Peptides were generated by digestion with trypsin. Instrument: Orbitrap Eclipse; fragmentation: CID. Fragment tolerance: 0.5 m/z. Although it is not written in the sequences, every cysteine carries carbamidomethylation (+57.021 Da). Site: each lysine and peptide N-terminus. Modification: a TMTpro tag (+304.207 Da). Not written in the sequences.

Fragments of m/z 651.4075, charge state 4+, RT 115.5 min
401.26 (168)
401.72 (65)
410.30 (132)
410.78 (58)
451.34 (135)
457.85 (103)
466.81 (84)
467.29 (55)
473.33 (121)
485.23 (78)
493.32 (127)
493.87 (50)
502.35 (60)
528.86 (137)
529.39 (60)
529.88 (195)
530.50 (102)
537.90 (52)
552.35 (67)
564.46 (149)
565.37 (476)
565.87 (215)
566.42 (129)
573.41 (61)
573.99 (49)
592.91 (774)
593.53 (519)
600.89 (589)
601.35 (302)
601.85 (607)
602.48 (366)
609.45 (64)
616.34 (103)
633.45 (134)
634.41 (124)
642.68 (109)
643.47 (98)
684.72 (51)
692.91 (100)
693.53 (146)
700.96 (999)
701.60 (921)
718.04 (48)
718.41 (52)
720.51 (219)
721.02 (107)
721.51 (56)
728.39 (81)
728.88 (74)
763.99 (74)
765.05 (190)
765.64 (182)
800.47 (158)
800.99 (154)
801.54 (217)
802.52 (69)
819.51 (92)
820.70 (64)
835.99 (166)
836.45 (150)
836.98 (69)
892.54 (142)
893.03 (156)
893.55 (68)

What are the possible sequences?
  LIDTVVLAAVTGAAALPLGTK, 0.99

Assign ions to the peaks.
y1 (451.34); y2 (552.35); y3 (609.45); y5 (819.51); y10²⁺ (601.85); b11²⁺ (700.96); b13²⁺ (765.05); b14²⁺ (800.47); b15²⁺ (835.99); b16²⁺ (892.54); y5-H2O (801.54)

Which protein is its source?
RDD domain-containing protein (KY5_3063c, A0A291Q8N8), residues 372 to 392.

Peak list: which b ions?
b11, b13, b14, b15 and b16.

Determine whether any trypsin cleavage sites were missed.
Zero missed sites.